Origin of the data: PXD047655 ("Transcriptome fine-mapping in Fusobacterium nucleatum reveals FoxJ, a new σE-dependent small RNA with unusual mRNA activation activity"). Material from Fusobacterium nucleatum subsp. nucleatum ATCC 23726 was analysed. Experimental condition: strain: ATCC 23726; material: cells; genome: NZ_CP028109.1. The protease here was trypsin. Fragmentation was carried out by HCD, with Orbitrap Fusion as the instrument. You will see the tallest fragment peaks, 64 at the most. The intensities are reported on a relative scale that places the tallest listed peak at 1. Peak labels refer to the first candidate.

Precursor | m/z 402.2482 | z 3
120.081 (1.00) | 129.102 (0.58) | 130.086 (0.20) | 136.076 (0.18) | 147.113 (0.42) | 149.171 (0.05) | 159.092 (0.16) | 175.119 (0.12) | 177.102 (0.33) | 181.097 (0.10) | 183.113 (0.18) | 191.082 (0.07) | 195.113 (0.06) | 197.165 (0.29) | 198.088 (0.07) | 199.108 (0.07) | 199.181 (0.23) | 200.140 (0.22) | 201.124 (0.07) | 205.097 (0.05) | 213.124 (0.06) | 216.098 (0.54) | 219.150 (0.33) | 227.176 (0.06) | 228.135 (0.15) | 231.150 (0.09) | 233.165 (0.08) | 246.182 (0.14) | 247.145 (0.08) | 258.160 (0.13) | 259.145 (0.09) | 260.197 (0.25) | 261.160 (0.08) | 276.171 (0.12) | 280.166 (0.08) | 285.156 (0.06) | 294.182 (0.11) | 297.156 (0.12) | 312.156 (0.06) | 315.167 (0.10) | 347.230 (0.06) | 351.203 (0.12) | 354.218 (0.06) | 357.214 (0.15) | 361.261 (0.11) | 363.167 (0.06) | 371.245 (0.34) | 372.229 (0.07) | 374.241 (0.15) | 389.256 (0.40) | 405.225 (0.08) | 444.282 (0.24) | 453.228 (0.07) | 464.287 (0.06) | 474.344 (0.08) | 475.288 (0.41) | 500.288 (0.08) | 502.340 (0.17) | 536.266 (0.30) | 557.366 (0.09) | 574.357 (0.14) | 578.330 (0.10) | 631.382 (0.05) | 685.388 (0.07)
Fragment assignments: 147.113: y1, 260.197: y2, 374.241: y3, 475.288: y4, 574.357: y5, 276.171: b2, 389.256: b3, 502.340: b4, 631.382: b5, 129.102: y1-H2O, 130.086: y1-NH3, 357.214: y3-NH3, 685.388: y6-H2O, 258.160: b2-H2O, 259.145: b2-NH3, 371.245: b3-H2O, 372.229: b3-NH3, 361.261: a3, 474.344: a4, 183.113: VT-H2O internal, 198.088: TN-H2O internal, 199.181: II-CO internal, 200.140: NI-CO internal, 201.124: VT internal, 216.098: TN internal, 227.176: II internal, 228.135: NI internal, 233.165: FI-CO internal, 261.160: FI internal, 297.156: VTN-H2O internal, 315.167: VTN internal, 120.081: imm. F
Proposed sequence: KFIIEVTNIK
How sure: confident
Chemical formula: C57H97N13O15 | Precursor mass error: +0.1 ppm | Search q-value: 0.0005 | Protein match: Lipoprotein (HMPREF0397_1998, D5RFL3) | Residues: 115-124 | Measured neutral mass: 1203.723 Da | Residues the ladder does not order: K1-F2